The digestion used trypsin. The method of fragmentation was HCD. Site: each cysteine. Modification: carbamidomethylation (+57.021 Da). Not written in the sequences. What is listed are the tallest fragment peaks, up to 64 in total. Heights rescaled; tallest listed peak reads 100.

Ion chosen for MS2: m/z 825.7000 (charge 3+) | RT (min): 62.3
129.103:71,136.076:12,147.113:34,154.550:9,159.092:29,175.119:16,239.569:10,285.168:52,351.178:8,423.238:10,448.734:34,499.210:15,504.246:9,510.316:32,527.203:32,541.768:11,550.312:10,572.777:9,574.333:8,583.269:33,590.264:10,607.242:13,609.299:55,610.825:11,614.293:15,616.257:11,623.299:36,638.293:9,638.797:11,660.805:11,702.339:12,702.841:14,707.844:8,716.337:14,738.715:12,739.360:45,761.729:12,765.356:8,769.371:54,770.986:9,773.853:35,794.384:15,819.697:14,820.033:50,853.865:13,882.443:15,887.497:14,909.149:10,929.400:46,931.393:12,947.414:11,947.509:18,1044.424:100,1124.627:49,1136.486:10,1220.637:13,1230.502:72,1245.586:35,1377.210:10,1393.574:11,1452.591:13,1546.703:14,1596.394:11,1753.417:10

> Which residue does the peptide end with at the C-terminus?
Residue: arginine (R).

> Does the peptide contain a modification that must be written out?
Modifications to report: none.

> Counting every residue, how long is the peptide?
Peptide length = 20 residues.

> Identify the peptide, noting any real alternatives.
  RQPKPSSDEGYWDCSVCTFR, 99%

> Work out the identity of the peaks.
mz,ion
175.119,y1
423.238,y3
583.269,y4
769.371,y6
929.400,y7
1044.424,y8
1230.502,y9
1393.574,y10
285.168,b2
510.316,b4
448.734,b8^2+
541.768,b10^2+
1245.586,b11
623.299,b11^2+
716.337,b12^2+
1546.703,b13
773.853,b13^2+
853.865,b14^2+
607.242,y9-17^2+
504.246,b9-18^2+
614.293,b11-18^2+
819.697,precursor-18^3+
820.033,precursor-17^3+
136.076,immonium Y
159.092,immonium W

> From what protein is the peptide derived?
YY1-associated factor 2 (YAF2, Q8IY57), residues 12 to 31.

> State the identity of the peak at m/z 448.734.
The peak at m/z 448.734 is assigned to b8^2+, which represents the first 8 residues (RQPKPSSD), charge 2+.